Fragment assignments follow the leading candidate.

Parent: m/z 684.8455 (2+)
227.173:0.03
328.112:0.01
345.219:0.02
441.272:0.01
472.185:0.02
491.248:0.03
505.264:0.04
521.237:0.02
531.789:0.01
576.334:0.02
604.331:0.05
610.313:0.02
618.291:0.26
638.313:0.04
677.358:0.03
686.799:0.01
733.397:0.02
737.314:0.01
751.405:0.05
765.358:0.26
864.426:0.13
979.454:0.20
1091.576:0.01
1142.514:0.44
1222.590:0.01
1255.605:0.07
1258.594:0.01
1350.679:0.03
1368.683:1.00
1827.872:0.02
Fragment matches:
1368.683 → precursor
1142.514 → y(9)
765.358 → y(6)
618.291 → y(5)
979.454 → y(8)
864.426 → y(7)
1255.605 → y(10)
751.405 → b(6)
604.331 → b(5)
505.264 → b(4)
491.248 → internal-LYDV
227.173 → b(2)
733.397 → b(6)-H2O
576.334 → a(5)
472.185 → internal-PDVC(cam)
521.237 → y(4)
1222.590 → b(10)
Peptide candidates: {"ILYDVFPDVC(cam)K": 0.99}
PTMs: carbamidomethylation on C10 | Formula: C64H97N13O18S | From protein: 3-hydroxyisobutyrate dehydrogenase, mitochondrial (Hibadh, Q99L13) | Species: Mus musculus | Measured neutral mass: 1367.676 Da | Specificity: one end was not made by the enzyme | Order taken from the database: D8-C10

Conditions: Source organism: Mus musculus. Sample conditions: material: kidney. Digestion was done with trypsin. Acquired on timsTOF Pro. Charge deconvolution was applied to those fragments whose charge was readable.